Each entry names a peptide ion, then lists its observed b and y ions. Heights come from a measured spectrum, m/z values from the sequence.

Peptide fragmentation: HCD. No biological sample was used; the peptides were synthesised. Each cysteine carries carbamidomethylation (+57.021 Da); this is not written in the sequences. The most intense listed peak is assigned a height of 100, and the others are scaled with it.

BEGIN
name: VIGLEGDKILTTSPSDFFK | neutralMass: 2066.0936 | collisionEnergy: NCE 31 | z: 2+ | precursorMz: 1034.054
mz	intensity (%)	Annotation
147.113	27	y1
213.160	32	b2
270.181	86	b3
294.181	55	y2
383.265	15	b4
441.250	54	y3
512.308	18	b5
556.277	15	y4
569.329	3	b6
643.309	8	y5
684.356	22	b7
692.380	5	y12²⁺
740.361	100	y6
778.404	7	y14²⁺
812.451	22	b8
813.933	4	b16²⁺
827.393	46	y7
842.925	8	y15²⁺
899.467	9	y16²⁺
925.535	56	b9
927.978	52	y17²⁺
984.520	15	y18²⁺
1029.489	71	y9
1038.619	35	b10
1139.667	11	b11
1142.573	88	y10
1240.715	9	b12
1255.657	44	y11
1327.747	14	b13
1383.752	21	y12
1498.779	6	y13
1555.800	27	y14
1626.859	11	b16
1684.843	17	y15
1773.927	3	b17
1797.927	2	y16
1854.948	10	y17
END

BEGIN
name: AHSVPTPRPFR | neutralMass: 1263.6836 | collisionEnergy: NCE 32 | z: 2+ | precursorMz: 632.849
mz	intensity (%)	Annotation
175.119	48	y1
209.103	100	b2
296.135	64	b3
395.204	20	b4
419.240	21	y3
435.751	10	y7²⁺
528.801	25	y9²⁺
593.304	6	b6
597.331	29	y10²⁺
672.394	11	y5
846.458	12	b8
870.494	90	y7
969.563	10	y8
1056.595	34	y9
1090.579	16	b10
END

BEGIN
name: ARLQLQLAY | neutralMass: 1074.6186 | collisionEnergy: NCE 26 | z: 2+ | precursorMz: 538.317
mz	intensity (%)	Annotation
182.081	79	y1
228.146	2	b2
253.118	50	y2
291.690	4	b5²⁺
341.230	1	b3
355.719	52	b6²⁺
366.202	9	y3
412.261	85	b7²⁺
447.780	30	b8²⁺
469.288	12	b4
494.261	3	y4
582.372	19	b5
607.345	2	y5
710.431	83	b6
823.515	100	b7
848.488	1	y7
894.552	91	b8
END

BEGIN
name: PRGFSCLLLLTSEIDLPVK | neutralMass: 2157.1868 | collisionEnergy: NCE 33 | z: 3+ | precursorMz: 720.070
mz	intensity (%)	Annotation
147.113	16	y1
246.181	5	y2
254.161	4	b2
343.234	88	y3
353.160	17	b6²⁺
409.703	49	b7²⁺
456.318	44	y4
466.245	46	b8²⁺
522.787	25	b9²⁺
571.345	24	y5
579.329	9	b10²⁺
629.852	7	b11²⁺
684.429	28	y6
705.314	25	b6
813.472	21	y7
818.398	77	b7
851.945	5	b15²⁺
900.504	68	y8
931.482	100	b8
1001.551	90	y9
1044.566	64	b9
1114.635	44	y10
1157.650	13	b10
1227.719	17	y11
END

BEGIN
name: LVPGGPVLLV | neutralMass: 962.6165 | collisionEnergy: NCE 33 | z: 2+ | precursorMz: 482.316
mz	intensity (%)	Annotation
118.086	21	y1
213.160	17	b2
231.170	24	y2
310.213	4	b3
424.255	3	b5
521.308	100	b6
620.377	11	b7
733.461	11	b8
751.471	8	y8
END

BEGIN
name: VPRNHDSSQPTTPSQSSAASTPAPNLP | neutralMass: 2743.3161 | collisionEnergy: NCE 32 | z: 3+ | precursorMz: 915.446
mz	intensity (%)	Annotation
116.071	55	y1
229.155	9	y2
440.250	32	y4
511.244	20	b9²⁺
660.818	18	b12²⁺
719.358	17	b6
816.890	7	b15²⁺
860.406	6	b16²⁺
893.422	5	b8
903.922	6	b17²⁺
939.440	16	b18²⁺
974.959	33	b19²⁺
1018.475	16	b20²⁺
1021.481	65	b9
1068.999	50	b21²⁺
1117.525	7	b22²⁺
1139.533	15	y23²⁺
1153.044	100	b23²⁺
1219.581	6	b11
1258.592	36	b25²⁺
1320.629	30	b12
END

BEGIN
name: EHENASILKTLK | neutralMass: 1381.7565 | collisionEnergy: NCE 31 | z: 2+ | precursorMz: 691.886
mz	intensity (%)	Annotation
147.113	43	y1
260.197	12	y2
267.109	100	b2
361.245	13	y3
396.151	47	b3
489.340	14	y4
562.291	14	b10²⁺
581.231	11	b5
602.424	12	y5
627.364	47	y11²⁺
802.540	32	y7
873.577	9	y8
987.620	43	y9
1116.662	67	y10
END